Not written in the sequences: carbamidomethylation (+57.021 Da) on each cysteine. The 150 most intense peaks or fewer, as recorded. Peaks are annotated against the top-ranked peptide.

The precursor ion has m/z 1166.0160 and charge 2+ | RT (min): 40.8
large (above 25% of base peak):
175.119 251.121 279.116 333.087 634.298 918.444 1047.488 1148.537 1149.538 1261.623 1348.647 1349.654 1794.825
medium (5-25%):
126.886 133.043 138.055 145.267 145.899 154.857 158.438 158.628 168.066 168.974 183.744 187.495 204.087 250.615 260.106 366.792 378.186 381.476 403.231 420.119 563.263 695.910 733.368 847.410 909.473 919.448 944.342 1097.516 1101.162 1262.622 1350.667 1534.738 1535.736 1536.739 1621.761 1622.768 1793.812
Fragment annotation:
1148.537: y10+
279.116: b2+
1348.647: y12+
251.121: a2+
1349.654: y12+ M+1
1149.538: y10+ M+1
175.119: y1+
918.444: y8+
634.298: y5+
1261.623: y11+
1047.488: y9+
1794.825: y16+ M+1
333.087: int CGD
1535.736: y13+ M+1
1534.738: y13+
1621.761: y14+
1622.768: y14+ M+1
420.119: int CGDS
378.186: b3+
260.106: int VC
1262.622: y11+ M+1
847.410: y7+
919.448: y8+ M+1
1536.739: y13+ M+2
403.231: y3+
563.263: y4+
1350.667: y12+ M+2
1793.812: y16+
733.368: y6+
133.043: imm(C(cam))
Sequences that fit: {"MFVCGDSWSITEANVACIDR": "99%"}
Modified residues: only the fixed ones; Elemental formula: C98H151N27O33S3; Monoisotopic mass: 2330.0130 Da; Mass error: +1.9 ppm; Intensity explained: 83%; Cleavages seen: 16 of 19; Order taken from the database: M1-F2, G5-D6, I18-D19

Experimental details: Digestion enzyme: trypsin. Recorded on Q Exactive.